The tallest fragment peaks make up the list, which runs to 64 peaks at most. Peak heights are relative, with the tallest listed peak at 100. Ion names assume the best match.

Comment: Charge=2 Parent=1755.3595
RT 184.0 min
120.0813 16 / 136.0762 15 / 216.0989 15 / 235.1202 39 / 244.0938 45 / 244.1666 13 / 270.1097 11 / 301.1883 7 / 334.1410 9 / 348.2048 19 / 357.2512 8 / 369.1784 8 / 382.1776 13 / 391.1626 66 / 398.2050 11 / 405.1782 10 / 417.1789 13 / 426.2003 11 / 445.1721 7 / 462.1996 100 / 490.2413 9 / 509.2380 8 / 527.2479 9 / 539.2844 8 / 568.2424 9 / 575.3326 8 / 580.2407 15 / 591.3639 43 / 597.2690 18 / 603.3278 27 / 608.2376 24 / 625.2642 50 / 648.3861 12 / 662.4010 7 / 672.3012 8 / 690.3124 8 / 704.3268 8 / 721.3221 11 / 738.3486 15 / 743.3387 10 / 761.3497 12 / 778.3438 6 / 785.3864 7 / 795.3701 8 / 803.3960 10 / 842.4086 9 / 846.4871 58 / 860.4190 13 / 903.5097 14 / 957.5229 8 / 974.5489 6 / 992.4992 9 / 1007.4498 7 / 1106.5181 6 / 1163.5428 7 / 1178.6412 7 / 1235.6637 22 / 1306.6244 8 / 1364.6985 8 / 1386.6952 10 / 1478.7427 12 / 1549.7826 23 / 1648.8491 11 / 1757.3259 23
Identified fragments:
462.1996: b4
391.1626: b3
846.4871: y8
625.2642: b5
244.0938: b2
591.3639: y5
235.1202: internal PH
603.3278: internal PSAPHI
1549.7826: y15
1235.6637: y12
348.2048: internal PHI
597.2690: a5
120.0813: imm F
738.3486: b6
216.0989: a2
136.0762: imm Y
244.1666: y2
382.1776: internal FAY
1478.7427: y14
270.1097: internal GPD
1648.8491: y16
1386.6952: y27++
490.2413: internal PSAPH
1364.6985: y13
795.3701: b7
357.2512: y3
369.1784: internal PDGV
957.5229: y9-NH3
1007.4498: b9
1178.6412: y11
1163.5428: b11
662.4010: y6
974.5489: y9
Peptide call: [+57.0215]-GEFAYIGPDGVTYAVTYVANEGGFQPSAPHIPK (moderate)
Precursor neutral mass: 3508.704 Da

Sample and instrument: Organism of origin: Bombyx mori. Conditions of this sample: extract: HILIC glycopeptide enrichment, trypsin in-solution digest. Cleaved with trypsin. MS/MS on Q Exactive HF, fragmentation by HCD.